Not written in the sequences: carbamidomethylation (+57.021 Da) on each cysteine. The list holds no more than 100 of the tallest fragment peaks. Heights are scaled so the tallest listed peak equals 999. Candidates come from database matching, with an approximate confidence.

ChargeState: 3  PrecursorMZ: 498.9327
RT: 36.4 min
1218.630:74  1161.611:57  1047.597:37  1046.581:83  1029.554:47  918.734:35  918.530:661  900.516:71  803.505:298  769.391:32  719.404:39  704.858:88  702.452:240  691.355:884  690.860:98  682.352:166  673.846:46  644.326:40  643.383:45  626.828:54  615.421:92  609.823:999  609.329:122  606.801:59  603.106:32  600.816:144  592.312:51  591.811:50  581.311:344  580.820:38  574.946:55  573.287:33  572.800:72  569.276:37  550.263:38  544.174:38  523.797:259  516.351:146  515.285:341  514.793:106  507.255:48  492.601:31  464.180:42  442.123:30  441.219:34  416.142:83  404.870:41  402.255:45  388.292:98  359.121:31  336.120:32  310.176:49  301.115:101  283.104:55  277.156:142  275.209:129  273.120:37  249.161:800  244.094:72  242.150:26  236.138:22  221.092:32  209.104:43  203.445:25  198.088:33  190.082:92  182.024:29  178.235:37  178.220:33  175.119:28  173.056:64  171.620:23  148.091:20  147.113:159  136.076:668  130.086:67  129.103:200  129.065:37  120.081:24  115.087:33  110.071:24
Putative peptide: IYGN[Deamidated]QDTSVQLKK
Estimated confidence: 0.99
Formula: C65H107N17O23 | Calculated monoisotopic mass: 1493.7726 Da | Precursor mass error: +2.5 ppm | Matched intensity: 81% | Bond coverage: 12 of 12
Labelled peaks:
y1-H2O	129.103
y1-NH3	130.086
Y immonium	136.076
y1	147.113
internal GN[Deamidated]	173.056
internal YG	221.092
internal QL	242.150
internal N[Deamidated]Q	244.094
a2	249.161
y2	275.209
b2	277.156
internal GN[Deamidated]Q	301.115
internal YGN[Deamidated]	336.120
internal N[Deamidated]QD	359.121
y3	388.292
y7++	402.255
internal GN[Deamidated]QD	416.142
internal YGN[Deamidated]Q	464.180
y9-H2O++	514.793
y9-NH3++	515.285
y4	516.351
y9++	523.797
y10-NH3++	572.800
y10++	581.311
y11-H2O++	600.816
y11++	609.823
y5	615.421
y12-H2O++	682.352
y12++	691.355
y6	702.452
y7	803.505
y8-H2O	900.516
y8	918.530
y9-NH3	1029.554
y9	1046.581
y10	1161.611
y11	1218.630

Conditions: Protease: trypsin. Acquisition: HCD on Orbitrap Fusion Lumos.